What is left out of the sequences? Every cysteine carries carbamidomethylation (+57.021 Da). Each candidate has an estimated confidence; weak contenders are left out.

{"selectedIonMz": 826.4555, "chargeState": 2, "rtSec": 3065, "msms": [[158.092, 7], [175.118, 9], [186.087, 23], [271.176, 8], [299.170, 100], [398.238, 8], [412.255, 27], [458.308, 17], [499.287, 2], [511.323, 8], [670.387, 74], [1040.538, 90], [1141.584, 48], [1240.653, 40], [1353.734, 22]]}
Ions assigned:
158.09: a2
175.12: y1
186.09: b2
271.18: a3
299.17: b3
412.26: b4
458.31: y4
511.32: b5
670.39: y6
1040.54: y10
1141.58: y11
1240.65: y12
1353.73: y13
Candidate peptides:
* NAIIVTPSADPDIAVR, probability 65%
* NAIIVTPSADPDLAVR, probability 35%

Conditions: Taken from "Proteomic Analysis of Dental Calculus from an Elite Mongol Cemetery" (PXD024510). Experimental condition: organism: Homo sapiens; material: dental calculus (archaeological); extract: SP3 protein extraction, trypsin digest. Proteins were cut into peptides with trypsin. The experiment used Q Exactive as its mass spectrometer.